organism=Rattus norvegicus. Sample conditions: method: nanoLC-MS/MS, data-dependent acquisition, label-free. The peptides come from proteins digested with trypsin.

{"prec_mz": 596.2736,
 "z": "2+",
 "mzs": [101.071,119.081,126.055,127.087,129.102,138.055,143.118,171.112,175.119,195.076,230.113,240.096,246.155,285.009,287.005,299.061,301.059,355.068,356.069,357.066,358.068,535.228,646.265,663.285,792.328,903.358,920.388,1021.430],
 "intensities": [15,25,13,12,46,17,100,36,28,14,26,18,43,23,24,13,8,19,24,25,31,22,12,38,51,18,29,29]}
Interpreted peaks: {"101.071": "immonium Q", "143.118": "a2", "171.112": "b2", "175.119": "y1", "230.113": "internal-TQ", "246.155": "y2", "535.228": "y4", "646.265": "y5-NH3", "663.285": "y5", "792.328": "y6", "903.358": "y7-NH3", "920.388": "y7", "1021.430": "y8"}
Sequence: GITQEQC[Carbamidomethyl]EAR
Probability: 99%
Alternative assignments: none in contention
Chemical formula: C46H78N16O19S; Calculated mass: 1190.5350 Da; Precursor error: -2.0 ppm; Share of listed intensity explained: 59%; Cleavages seen: 7 of 9; Measured neutral mass: 1190.533 Da